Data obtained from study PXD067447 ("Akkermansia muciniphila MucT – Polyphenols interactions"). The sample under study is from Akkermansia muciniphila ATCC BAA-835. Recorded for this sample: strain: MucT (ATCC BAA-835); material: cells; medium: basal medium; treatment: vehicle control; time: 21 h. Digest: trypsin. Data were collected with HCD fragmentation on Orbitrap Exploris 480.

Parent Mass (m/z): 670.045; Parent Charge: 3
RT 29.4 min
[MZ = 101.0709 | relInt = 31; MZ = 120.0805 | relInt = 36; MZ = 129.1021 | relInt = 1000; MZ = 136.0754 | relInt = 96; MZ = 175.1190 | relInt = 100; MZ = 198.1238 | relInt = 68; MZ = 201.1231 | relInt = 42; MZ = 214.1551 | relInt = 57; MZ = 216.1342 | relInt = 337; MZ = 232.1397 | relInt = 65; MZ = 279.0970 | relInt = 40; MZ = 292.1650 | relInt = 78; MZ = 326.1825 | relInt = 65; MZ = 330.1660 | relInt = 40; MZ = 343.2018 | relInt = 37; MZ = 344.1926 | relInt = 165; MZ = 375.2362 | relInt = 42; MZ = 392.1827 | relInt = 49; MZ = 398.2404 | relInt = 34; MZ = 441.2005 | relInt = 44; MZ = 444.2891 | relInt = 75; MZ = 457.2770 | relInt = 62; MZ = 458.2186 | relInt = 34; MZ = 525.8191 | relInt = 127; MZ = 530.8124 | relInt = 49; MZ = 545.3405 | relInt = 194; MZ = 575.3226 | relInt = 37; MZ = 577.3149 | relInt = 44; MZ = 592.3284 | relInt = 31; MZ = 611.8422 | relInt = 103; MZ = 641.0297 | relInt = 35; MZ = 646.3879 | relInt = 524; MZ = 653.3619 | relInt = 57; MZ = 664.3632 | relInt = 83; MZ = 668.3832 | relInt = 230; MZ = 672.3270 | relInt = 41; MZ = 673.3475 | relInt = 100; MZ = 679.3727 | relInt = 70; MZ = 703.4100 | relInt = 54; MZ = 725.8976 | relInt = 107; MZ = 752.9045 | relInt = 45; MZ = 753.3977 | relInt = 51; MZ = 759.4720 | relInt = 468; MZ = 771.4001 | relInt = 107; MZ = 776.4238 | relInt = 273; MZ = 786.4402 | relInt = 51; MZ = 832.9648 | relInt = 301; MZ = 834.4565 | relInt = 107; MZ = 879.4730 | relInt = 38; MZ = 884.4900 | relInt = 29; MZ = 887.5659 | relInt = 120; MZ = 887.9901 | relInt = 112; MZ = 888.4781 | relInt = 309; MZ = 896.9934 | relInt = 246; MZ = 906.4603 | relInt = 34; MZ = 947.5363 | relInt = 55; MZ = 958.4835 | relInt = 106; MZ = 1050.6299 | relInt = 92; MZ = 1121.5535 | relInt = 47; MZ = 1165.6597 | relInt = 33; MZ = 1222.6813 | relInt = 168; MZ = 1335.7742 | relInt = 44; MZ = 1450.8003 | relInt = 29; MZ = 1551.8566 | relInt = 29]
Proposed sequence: SKQLTDIGDYKITGLSIR
ID confidence: 0.99
Modified residues: none | Molecular formula: C88H150N24O29 | Calculated monoisotopic mass: 2007.1001 Da | Matched intensity: 70% | Protein's organism: Akkermansia muciniphila | Precursor neutral mass: 2007.113 Da
Interpreted peaks:
101.0709	immonium Q
136.0754	immonium Y
175.1190	y1+
198.1238	b2-H2O+
201.1231	internal LS
216.1342	b2+
279.0970	internal DY
292.1650	internal YK
326.1825	b3-H2O+
330.1660	internal LTD
344.1926	b3+
375.2362	y3+
444.2891	y8++
457.2770	b4+
525.8191	y9++
545.3405	y5+
611.8422	y11++
641.0297	y17+++
646.3879	y6+
664.3632	precursor-NH3+++
668.3832	y12++
673.3475	b6+
725.8976	y13++
759.4720	y7+
776.4238	y14++
786.4402	b7+
832.9648	y15++
887.5659	y8+
887.9901	y16-H2O++
888.4781	y16-NH3++
896.9934	y16++
958.4835	b9+
1050.6299	y9+
1121.5535	b10+
1165.6597	y10+
1222.6813	y11+
1335.7742	y12+
1450.8003	y13+